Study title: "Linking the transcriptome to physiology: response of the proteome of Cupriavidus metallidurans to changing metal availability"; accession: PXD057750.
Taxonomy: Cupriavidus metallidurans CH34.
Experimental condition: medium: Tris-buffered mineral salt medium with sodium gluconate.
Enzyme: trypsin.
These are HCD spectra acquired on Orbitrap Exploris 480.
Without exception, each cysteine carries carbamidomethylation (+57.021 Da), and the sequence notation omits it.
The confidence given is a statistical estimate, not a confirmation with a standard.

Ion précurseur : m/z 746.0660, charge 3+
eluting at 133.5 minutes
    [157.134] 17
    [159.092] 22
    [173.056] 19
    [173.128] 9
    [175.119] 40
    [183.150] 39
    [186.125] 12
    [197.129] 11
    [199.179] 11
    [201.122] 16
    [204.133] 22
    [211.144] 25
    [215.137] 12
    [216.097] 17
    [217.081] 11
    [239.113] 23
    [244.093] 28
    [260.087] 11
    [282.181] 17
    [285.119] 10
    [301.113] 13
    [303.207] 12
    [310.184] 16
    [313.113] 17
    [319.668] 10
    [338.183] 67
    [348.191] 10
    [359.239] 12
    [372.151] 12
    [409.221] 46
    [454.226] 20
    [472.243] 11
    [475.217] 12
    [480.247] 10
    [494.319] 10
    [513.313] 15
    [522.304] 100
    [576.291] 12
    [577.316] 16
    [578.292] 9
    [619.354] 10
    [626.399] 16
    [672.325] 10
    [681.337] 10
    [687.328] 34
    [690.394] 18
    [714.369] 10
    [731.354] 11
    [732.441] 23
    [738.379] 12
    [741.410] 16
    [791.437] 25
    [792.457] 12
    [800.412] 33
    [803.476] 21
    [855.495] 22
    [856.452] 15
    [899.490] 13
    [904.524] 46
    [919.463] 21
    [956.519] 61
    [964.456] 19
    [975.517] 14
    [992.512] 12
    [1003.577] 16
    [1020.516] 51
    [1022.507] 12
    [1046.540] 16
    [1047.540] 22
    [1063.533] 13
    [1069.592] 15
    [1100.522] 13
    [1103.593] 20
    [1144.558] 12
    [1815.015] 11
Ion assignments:
175.119 → y1
239.113 → b2
244.093 → internal AGD
282.181 → internal PIA
301.113 → internal GDQ
310.184 → b6^2+
359.239 → y3
372.151 → internal AGDQ
409.221 → b4
454.226 → internal PIAGD
513.313 → y5-CH4SO
522.304 → b5
577.316 → y5
619.354 → b6
626.399 → y6-CH4SO
690.394 → y6
732.441 → b7
800.412 → y15-H2O^2+
803.476 → b8
919.463 → y8
956.519 → y9-CH4SO
975.517 → b10
1020.516 → y9
1103.593 → b11
Candidate: HTAVIPIAGDQITNDIAM(ox)ALR
Confidence: 99%
Mods: oxidation on M18; Molecular formula: C96H162N28O31S; Error: +3.6 ppm; From protein: Cell division protein FtsA (ftsA, Q1LIN0); Position in protein: 227-247; Measured neutral mass: 2235.176 Da; Order taken from the database: H1-T2, A3-V4, G9-D10, N14-D15, A17-M18, A19-L20